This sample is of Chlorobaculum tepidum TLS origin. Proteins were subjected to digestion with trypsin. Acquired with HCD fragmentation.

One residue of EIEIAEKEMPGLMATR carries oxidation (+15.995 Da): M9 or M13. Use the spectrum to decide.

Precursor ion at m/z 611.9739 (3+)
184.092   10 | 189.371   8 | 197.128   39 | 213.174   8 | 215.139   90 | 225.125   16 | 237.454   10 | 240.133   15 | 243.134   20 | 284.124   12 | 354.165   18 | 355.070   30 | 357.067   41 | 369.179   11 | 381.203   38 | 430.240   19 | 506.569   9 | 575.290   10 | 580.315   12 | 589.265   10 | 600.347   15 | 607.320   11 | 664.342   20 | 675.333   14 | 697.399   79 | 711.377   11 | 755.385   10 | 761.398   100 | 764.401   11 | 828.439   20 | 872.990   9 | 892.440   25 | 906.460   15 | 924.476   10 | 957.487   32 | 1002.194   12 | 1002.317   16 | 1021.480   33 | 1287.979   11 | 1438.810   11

The assignment to M13 agrees with y7^2+ at 381.203, y6 at 664.342 and y7 at 761.398, while the assignment to M9 does not. The site turns out to be M13: EIEIAEKEMPGLM(ox)ATR.

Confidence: 0.99
Identified fragments: 761.398 -> y7 | 215.139 -> a2 | 697.399 -> y7-CH4SO | 381.203 -> y7^2+ | 1021.480 -> y9 | 957.487 -> y9-CH4SO | 892.440 -> y8 | 243.134 -> b2 | 664.342 -> y6 | 828.439 -> y8-CH4SO | 430.240 -> y4-CH4SO | 354.165 -> b3-H2O | 225.125 -> b2-H2O | 600.347 -> y6-CH4SO | 675.333 -> y12^2+ | 607.320 -> y5 | 924.476 -> b8-H2O | 575.290 -> y10^2+